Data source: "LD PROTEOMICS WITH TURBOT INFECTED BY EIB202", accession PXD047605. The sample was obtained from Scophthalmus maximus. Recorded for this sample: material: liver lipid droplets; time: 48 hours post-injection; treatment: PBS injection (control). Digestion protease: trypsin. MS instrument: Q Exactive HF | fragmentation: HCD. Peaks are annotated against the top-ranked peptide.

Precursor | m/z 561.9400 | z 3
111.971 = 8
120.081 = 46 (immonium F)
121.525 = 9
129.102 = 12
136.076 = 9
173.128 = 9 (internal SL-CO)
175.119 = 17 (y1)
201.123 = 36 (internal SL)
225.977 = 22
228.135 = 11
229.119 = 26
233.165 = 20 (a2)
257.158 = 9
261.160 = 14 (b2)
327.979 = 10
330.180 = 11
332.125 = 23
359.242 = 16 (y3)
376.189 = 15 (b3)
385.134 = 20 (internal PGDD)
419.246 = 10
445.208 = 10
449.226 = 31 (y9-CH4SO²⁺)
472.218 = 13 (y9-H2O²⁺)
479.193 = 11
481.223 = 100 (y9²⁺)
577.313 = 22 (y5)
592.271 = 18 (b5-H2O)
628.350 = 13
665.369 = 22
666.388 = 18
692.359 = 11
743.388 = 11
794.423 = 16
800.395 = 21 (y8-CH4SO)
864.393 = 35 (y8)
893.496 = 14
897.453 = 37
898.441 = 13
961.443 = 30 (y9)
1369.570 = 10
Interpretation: IFDFSLPGDDM[Oxidation]AALR (almost certain)
Mods: oxidation on M11; Elemental formula: C75H114N18O24S; Monoisotopic mass: 1682.7974 Da; Error: +0.5 ppm; Bond coverage: 7 of 14